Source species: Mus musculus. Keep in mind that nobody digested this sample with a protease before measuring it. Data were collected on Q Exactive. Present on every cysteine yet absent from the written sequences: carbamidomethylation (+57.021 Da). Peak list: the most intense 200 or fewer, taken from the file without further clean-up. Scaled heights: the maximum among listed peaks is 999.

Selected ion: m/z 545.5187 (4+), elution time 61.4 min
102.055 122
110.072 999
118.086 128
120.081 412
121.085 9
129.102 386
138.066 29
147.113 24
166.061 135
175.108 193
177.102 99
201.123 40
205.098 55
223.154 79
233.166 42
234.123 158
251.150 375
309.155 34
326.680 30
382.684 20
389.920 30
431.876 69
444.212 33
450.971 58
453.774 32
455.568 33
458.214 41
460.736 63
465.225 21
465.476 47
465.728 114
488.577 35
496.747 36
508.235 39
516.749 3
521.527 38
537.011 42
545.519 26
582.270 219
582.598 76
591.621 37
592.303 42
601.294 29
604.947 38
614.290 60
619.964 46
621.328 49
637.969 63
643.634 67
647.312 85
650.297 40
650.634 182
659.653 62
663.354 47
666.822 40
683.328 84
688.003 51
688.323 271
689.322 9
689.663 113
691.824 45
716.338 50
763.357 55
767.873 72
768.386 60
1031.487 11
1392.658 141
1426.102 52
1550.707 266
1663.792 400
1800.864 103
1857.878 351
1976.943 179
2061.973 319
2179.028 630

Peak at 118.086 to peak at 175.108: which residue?
The interval measures 57.022 and matches glycine (G), residue mass 57.021.

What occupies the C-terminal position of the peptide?
V, valine.

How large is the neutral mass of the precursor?
First m/z − 1.00728, then × 4: 2178.046 Da.

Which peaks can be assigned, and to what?
| m/z | ion |
|---|---|
| 118.09 | y1 |
| 175.11 | y2 |
| 716.34 | y7 |
| 621.33 | y12²⁺ |
| 643.63 | y18³⁺ |
| 251.15 | b2 |
| 647.31 | b11²⁺ |
| 431.88 | b11³⁺ |
| 488.58 | b13³⁺ |
| 767.87 | b14²⁺ |
| 1663.79 | b15 |
| 1800.86 | b16 |
| 1857.88 | b17 |
| 619.96 | b17³⁺ |
| 2061.97 | b19 |
| 1031.49 | b19²⁺ |
| 688.00 | b19³⁺ |
| 688.32 | b12-NH3²⁺ |
| 223.15 | a2 |
| 545.52 | prec⁴⁺ |
| 177.10 | internal GF-CO |
| 205.10 | internal GF |
| 102.06 | E immonium |
| 110.07 | H immonium |
| 120.08 | F immonium |
| 121.09 | F immonium+i |

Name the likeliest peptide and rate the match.
LHKDGEEEARQVAAEHGFGV - high, 99%